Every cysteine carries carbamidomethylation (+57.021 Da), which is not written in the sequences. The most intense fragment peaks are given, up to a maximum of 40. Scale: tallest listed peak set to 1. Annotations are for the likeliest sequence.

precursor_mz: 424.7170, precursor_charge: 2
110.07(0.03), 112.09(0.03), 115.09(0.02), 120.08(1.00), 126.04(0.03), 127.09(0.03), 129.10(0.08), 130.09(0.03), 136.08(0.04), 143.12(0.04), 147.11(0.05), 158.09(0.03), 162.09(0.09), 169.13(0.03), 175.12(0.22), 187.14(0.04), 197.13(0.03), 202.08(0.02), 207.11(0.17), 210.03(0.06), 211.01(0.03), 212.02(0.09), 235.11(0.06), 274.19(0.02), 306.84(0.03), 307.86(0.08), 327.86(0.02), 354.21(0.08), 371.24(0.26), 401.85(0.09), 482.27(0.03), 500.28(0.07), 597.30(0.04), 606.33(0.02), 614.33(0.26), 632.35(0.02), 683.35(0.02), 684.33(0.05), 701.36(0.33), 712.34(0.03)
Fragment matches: 120.08 -> immonium F | 701.36 -> y6 | 614.33 -> y5 | 371.24 -> y3 | 175.12 -> y1 | 207.11 -> a2 | 354.21 -> y3-NH3 | 500.28 -> y4 | 235.11 -> b2 | 684.33 -> y6-NH3 | 597.30 -> y5-NH3 | 482.27 -> y4-H2O | 158.09 -> y1-NH3 | 169.13 -> internal PV-CO | 197.13 -> internal PV | 112.09 -> immonium R-NH3 | 683.35 -> y6-H2O | 274.19 -> y2 | 202.08 -> internal SN
Candidate: FSNEPVR (very strong)
Chemical formula: C37H57N11O12
Error: +0.7 ppm
Explained intensity: 74%
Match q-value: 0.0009
Measured neutral mass: 847.419 Da

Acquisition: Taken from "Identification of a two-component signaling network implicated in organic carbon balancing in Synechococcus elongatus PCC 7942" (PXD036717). Sample species: Synechococcus elongatus PCC 7942 = FACHB-805. Sample conditions: strain: PCC 7942; material: cells; genotype: sucrose export strain (CscB-SPS); extract: streptavidin-enriched biotinylated proteins; comparison: ManS-APEX2 bait versus parent strain without fusion. Proteolysis was carried out with trypsin. Note that the instrument was Q Exactive. The peak lists were processed by MaxQuant, which moves fragments of known charge to their 1+ m/z.